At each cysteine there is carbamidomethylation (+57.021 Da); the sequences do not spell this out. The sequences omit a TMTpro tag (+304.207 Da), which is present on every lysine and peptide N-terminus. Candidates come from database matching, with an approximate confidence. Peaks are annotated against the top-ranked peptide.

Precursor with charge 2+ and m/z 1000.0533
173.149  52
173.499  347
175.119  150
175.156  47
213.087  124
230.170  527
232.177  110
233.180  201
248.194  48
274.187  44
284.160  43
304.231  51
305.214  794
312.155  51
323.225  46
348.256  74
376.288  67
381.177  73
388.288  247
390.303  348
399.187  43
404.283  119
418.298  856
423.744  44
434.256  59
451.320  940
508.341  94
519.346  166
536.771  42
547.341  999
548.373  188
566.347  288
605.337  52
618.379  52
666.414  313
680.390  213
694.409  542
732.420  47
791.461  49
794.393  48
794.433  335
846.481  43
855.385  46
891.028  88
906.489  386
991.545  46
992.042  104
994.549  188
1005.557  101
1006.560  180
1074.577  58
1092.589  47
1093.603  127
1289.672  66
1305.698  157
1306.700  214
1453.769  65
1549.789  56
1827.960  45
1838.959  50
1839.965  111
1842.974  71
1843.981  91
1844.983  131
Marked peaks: 451.320 [y1], 566.347 [y2], 680.390 [y3], 794.433 [y4], 994.549 [y6], 1305.698 [y9], 418.298 [b1], 547.341 [b2], 694.409 [b3], 791.461 [b4], 906.489 [b5], 1005.557 [b6], 1092.589 [b7], 1074.577 [b7-H2O], 390.303 [a1], 519.346 [a2], 666.414 [a3], 991.545 [p-NH3^2], 213.087 [internal-PD], 312.155 [internal-PDV], 399.187 [internal-PDVS], 305.214 [intact tag], 992.042 [p-NH3^2 iso1], 1306.700 [y9 iso1]
Possible identities:
- LEFPDVSINNDK, 99%
Mods: only the fixed ones
Precursor error: +0.1 ppm
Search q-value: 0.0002
Precursor neutral mass: 1998.092 Da

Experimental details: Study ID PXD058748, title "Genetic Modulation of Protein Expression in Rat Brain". The material is from Rattus norvegicus. Conditions of this sample: material: whole brain. Protease used: trypsin. Instrument: Orbitrap Fusion; fragmentation: HCD.